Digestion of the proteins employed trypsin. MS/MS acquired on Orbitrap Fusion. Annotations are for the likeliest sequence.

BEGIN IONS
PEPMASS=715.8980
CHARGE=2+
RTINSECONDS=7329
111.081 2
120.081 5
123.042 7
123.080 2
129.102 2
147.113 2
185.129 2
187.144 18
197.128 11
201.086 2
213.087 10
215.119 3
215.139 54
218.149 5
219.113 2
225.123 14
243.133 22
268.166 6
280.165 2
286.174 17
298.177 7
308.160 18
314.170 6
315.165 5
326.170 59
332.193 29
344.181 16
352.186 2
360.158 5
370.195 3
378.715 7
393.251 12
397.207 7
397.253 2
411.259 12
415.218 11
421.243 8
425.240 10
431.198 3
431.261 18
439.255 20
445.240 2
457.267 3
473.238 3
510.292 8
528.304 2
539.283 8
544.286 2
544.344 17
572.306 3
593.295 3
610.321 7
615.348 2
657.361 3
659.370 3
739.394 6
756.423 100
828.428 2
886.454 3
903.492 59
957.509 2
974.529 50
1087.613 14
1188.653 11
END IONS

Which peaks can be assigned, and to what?
y1 +K at 147.113 | y2 +A at 218.149 | y3 +N at 332.193 | y4 +V at 431.261 | y5 +I at 544.344 | y6 +D at 659.370 | y7 +P at 756.423 | y7^2+ at 378.715 | y8 +F at 903.492 | y9 +A at 974.529 | y10 +L at 1087.613 | y11 +T at 1188.653 | b2 +EL at 243.133 | b3 +T at 344.181 | b4 +L at 457.267 | b5 +A at 528.304 | y1-18 at 129.102 | y3-17 at 315.165 | y7-17 at 739.394 | y9-17 at 957.509 | b2-18 at 225.123 | b3-18 at 326.170 | b4-18 at 439.255 | b5-18 at 510.292 | b6-18 at 657.361 | a2 at 215.139 | internal LA at 185.129 | internal PD at 213.087 | internal AF at 219.113 | internal TLA-18 at 268.166 | internal TLA at 286.174 | internal PDIV at 425.240 | internal FPDI at 473.238 | internal PDIVN at 539.283 | internal PDIVNA at 610.321 | imm(F) at 120.081

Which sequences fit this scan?
ELTLAFPDIVNAK
Confidence: 0.99

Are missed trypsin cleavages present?
Zero missed sites.

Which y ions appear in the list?
y1, y2, y3, y4, y5, y6, y7, y8, y9, y10 and y11.

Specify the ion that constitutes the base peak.
What appears at m/z 756.423 is y7, namely the last 7 residues (PDIVNAK), charge 1+.